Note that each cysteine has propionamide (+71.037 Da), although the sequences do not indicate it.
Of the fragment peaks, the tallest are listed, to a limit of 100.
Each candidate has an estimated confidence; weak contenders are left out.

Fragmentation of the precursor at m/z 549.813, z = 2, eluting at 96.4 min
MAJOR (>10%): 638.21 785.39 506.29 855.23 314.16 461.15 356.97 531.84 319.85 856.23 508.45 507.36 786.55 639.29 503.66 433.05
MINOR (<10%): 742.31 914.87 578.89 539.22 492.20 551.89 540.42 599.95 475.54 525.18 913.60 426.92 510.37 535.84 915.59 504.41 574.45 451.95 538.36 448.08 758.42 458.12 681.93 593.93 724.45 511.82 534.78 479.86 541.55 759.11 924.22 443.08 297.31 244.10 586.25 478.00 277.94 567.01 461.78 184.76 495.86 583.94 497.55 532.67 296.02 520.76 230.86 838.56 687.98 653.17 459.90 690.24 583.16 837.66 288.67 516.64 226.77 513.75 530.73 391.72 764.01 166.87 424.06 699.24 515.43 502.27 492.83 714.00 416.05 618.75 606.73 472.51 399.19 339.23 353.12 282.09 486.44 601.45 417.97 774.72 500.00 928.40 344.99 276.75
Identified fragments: y2+ 244.10, b3-H2O+ 296.02, b3+ 314.16, y6++ 319.85, y3+ 356.97, a4+ 433.05, b4-H2O+ 443.08, b4+ 461.15, y9++ 506.29, y6+ 638.21, y6+ iso1 639.29, b7+ 742.31, y7+ 785.39, y7+ iso1 786.55, b8+ 855.23, b8+ iso1 856.23
Peptide candidates: {"SPEFPALLPK": "99%"}
Modified residues: none | Matched intensity: 51% | Source protein: PsbP C-terminal domain-containing protein (Defa_08680, A0ABQ0E6M1)

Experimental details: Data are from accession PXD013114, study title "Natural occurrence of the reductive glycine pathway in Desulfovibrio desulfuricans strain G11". organism=Desulfovibrio falkowii. The sample: strain: G11 (DSM 7057); material: cells; medium: heterotrophic (acetate/H2/CO2/sulphate); time: late exponential phase. Proteins were proteolysed with trypsin. Data were collected with CID fragmentation on LTQ Orbitrap. MS2 resolution: low (0.5 m/z tolerance).